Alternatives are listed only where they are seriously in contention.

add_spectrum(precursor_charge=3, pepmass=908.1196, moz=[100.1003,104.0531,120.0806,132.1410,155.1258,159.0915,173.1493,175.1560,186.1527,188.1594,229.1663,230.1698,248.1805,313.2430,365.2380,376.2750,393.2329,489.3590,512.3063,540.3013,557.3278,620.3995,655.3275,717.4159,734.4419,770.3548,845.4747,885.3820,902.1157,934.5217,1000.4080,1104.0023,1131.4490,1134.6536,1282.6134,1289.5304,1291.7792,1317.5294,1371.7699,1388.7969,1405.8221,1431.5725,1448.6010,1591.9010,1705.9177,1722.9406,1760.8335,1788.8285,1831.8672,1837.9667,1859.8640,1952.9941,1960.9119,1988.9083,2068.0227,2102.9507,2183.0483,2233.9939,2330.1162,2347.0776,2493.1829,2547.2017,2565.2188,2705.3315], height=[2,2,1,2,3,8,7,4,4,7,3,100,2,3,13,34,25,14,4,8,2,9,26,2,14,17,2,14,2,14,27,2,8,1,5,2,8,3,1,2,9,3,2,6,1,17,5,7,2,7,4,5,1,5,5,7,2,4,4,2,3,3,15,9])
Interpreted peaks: y1 = 376.2750, y2 = 489.3590, y3 = 620.3995, y4 = 734.4419, y6 = 934.5217, y7 = 1291.7792, y8 = 1405.8221, y9 = 1591.9010, y10 = 1722.9406, y11 = 1837.9667, y12 = 1952.9941, y13 = 2068.0227, y14 = 2183.0483, y15 = 2330.1162, b1 = 393.2329, b2 = 540.3013, b3 = 655.3275, b4 = 770.3548, b5 = 885.3820, b6 = 1000.4080, b7 = 1131.4490, b8 = 1317.5294, b9 = 1431.5725, b10 = 1788.8285, b11 = 1859.8640, b12 = 1988.9083, b13 = 2102.9507, b14 = 2233.9939, b15 = 2347.0776, y4-17 = 717.4159, y5-18 = 845.4747, y8-17 = 1388.7969, y10-17 = 1705.9177, a1 = 365.2380, a2 = 512.3063, a8 = 1289.5304, a10 = 1760.8335, a11 = 1831.8672, a12 = 1960.9119, precursor-18^3 = 902.1157, immonium M = 104.0531, immonium F = 120.0806, immonium W = 159.0915, cleaved tag = 230.1698
Peptide call: [TMT6plex]-YFDDDDMWNK[TMT6plex]AENMLK[TMT6plex]
Confidence: 0.99
Modified residues: a TMT 6/10/11-plex tag on the N-terminus, a TMT 6/10/11-plex tag on K10 and a TMT 6/10/11-plex tag on K16
Formula: C113[13C]12H187N24[15N]3O36S2
Theoretical neutral mass: 2721.3387 Da
Share of listed intensity explained: 85%
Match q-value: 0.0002
Neutral mass: 2721.337 Da
Stretches of unproven order: none

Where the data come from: Source species: Staphylococcus aureus. Recorded for this sample: tmt mix: ticagrelor doses and temperatures (2D thermal proteome profiling). Digestion: trypsin. What were the spectra measured on? Q Exactive.